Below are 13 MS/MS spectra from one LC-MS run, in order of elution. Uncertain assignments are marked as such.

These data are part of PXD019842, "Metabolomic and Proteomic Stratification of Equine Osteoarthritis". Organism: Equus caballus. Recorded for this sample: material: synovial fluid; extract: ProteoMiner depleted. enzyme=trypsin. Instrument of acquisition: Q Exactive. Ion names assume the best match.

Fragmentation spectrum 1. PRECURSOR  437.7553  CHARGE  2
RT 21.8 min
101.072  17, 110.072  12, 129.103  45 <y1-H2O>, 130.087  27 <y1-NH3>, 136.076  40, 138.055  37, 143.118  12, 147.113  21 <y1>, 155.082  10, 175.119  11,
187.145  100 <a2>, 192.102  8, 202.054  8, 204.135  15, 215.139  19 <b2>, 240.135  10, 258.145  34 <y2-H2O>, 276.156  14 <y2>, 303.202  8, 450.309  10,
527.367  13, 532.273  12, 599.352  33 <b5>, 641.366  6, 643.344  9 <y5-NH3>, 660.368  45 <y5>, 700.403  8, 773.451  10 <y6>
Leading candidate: TLLRDEK [0.70]
Measured neutral mass: 873.496 Da

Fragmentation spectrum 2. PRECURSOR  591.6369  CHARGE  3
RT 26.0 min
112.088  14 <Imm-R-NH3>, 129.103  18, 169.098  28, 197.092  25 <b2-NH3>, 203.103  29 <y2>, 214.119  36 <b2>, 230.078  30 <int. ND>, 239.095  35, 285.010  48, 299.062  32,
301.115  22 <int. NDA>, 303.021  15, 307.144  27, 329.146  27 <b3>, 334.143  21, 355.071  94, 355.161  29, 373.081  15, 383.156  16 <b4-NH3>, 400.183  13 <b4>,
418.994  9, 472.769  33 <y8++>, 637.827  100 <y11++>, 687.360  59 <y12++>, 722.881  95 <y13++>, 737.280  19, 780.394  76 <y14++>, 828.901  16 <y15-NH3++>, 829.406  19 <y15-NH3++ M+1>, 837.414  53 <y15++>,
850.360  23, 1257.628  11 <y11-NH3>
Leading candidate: VNDAVTNDRVQTTRPS [0.90]
PTMs: none; Measured neutral mass: 1771.889 Da

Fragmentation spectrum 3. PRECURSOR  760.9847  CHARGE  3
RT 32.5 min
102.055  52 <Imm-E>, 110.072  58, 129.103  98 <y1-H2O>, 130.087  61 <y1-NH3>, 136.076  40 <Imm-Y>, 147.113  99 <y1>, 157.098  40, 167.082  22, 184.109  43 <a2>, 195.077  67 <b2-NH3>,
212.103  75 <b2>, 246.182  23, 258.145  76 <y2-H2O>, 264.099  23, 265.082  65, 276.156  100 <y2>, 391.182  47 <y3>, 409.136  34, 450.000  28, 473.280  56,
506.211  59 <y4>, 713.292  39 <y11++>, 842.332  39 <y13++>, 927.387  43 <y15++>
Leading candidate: NPSEGLEENYC[Carbamidomethyl]RNPDN[Deamidated]DEK [0.85]
PTMs: carbamidomethylation on C11 and deamidation on N16; Measured neutral mass: 2279.932 Da

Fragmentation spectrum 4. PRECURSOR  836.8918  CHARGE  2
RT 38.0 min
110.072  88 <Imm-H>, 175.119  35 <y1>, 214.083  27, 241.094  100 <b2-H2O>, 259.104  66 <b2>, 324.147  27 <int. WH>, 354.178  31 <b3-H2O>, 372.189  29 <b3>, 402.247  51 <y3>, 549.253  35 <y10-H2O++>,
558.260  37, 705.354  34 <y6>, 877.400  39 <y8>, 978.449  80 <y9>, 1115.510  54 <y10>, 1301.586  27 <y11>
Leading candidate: [Carbamidomethyl]-NSLWHTGDTSDQVR [0.75]
Measured neutral mass: 1671.769 Da

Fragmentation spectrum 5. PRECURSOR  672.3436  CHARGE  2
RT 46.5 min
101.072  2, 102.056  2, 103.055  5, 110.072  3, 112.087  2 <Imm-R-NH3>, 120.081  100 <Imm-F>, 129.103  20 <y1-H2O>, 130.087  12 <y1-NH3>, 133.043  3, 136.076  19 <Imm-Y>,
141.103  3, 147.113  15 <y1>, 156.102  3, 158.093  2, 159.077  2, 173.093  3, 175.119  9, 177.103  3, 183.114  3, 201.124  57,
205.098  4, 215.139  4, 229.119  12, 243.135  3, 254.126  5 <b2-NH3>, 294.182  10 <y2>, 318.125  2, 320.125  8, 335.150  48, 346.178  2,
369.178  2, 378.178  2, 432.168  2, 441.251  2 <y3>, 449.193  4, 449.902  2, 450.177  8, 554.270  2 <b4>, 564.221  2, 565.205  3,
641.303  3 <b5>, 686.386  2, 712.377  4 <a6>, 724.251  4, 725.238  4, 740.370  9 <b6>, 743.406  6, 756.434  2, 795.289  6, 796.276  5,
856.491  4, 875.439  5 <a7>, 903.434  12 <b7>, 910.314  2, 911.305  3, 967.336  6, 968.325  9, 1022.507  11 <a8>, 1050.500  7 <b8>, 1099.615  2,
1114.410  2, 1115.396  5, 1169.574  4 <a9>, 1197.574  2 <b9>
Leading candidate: NRPE[Carbamidomethyl]SVYFFK [0.55]
Measured neutral mass: 1342.673 Da

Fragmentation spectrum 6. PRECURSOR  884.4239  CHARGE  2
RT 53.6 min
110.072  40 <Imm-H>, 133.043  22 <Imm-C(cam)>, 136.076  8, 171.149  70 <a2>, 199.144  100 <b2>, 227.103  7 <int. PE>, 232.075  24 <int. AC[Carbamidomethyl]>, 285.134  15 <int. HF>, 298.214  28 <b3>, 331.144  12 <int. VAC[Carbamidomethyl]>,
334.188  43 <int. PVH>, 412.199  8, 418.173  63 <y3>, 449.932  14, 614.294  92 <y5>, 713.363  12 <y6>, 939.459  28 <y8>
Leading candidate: VVVAC[Carbamidomethyl]EGNPEVPVHFD [0.90]
PTMs: carbamidomethylation on C5; Measured neutral mass: 1766.833 Da

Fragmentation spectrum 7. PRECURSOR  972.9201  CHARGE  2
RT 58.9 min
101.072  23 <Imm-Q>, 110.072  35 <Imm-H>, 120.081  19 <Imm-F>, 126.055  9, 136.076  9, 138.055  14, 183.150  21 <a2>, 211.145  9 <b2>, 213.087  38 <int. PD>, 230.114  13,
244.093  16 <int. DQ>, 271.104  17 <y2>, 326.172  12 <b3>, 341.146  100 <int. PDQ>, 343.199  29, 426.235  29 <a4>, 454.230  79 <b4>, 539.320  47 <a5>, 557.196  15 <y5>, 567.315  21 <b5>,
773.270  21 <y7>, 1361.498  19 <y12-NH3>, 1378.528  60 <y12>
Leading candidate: LPDQLPMTEFSEGDNHD [0.90]
PTMs: none; Measured neutral mass: 1943.826 Da

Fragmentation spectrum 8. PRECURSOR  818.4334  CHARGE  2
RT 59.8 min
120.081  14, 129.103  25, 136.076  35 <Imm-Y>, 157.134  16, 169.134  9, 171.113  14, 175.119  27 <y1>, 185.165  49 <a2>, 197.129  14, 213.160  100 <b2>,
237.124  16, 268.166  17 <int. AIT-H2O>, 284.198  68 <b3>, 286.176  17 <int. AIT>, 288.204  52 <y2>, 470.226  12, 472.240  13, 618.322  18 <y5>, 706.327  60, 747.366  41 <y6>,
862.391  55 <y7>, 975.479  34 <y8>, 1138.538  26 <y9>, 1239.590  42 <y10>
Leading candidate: VLAITYLN[Deamidated]ESQDLR [0.99]
PTMs: deamidation on N8; Measured neutral mass: 1634.852 Da

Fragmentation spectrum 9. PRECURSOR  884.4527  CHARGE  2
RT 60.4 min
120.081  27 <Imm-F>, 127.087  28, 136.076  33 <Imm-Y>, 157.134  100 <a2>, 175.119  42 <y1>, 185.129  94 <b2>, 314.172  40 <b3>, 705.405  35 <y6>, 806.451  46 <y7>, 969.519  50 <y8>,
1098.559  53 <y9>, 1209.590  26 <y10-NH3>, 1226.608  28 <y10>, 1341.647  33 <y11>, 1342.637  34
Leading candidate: ALELDQEYTFGQVVR [0.99]
PTMs: none; Measured neutral mass: 1766.891 Da

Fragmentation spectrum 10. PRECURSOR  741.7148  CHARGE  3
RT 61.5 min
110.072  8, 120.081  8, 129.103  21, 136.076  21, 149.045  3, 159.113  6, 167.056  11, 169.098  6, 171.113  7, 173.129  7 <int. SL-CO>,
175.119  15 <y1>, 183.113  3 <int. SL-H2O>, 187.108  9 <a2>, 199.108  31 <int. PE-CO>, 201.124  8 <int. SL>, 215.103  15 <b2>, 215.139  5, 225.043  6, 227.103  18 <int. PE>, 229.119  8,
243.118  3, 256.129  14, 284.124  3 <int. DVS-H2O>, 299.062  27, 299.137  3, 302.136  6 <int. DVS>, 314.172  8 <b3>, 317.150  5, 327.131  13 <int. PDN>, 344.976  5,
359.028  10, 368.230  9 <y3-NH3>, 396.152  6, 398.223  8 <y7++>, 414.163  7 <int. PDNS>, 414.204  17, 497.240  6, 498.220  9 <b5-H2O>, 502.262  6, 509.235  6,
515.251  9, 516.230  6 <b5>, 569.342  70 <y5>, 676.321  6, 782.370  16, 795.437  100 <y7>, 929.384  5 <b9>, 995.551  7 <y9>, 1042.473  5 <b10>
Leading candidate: VDVSDPDNSLSVSIPEPSPLR [0.90]
PTMs: none; Measured neutral mass: 2222.123 Da

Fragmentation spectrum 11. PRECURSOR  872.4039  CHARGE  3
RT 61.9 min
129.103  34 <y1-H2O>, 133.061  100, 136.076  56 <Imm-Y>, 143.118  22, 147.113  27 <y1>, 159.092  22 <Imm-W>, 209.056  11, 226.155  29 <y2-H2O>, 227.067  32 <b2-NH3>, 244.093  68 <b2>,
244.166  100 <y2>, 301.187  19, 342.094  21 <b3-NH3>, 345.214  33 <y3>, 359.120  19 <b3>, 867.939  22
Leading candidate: DQDSYC[Carbamidomethyl]LC[Carbamidomethyl]SN[Deamidated]GRQTVSWLVTPK [0.55]
Measured neutral mass: 2614.190 Da

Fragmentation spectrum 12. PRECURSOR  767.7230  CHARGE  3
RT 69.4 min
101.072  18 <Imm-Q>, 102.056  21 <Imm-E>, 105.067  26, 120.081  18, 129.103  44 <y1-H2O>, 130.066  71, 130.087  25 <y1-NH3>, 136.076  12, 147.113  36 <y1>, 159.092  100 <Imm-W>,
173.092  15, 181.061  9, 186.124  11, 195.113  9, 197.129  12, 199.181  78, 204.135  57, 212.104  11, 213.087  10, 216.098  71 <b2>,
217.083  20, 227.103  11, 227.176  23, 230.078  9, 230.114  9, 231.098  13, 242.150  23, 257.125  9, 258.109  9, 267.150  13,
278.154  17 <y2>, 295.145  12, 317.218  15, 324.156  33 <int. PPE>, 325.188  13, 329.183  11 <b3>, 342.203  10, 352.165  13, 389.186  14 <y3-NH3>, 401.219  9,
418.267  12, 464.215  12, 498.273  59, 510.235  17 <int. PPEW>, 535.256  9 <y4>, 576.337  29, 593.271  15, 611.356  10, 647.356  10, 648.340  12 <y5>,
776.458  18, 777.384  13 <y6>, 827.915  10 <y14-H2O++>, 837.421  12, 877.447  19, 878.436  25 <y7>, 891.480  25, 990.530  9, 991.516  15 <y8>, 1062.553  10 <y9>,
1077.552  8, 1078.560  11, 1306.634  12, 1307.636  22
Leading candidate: SQLQTAPPEWTALTEIQ[Deamidated]QMK [0.50]; alternatively SQLQTAPPEWTALTEIQQ[Deamidated]MK [0.45]
Measured neutral mass: 2300.147 Da

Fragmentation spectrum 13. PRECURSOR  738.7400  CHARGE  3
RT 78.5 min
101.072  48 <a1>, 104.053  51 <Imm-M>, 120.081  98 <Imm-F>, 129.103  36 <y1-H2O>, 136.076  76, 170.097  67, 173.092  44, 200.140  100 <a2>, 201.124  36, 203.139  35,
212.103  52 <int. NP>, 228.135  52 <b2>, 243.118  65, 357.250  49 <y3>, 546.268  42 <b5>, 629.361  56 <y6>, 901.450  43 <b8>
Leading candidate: [Carbamidomethyl]-AVFNGLNQMIVVELGTNPLK [0.40]
Measured neutral mass: 2213.198 Da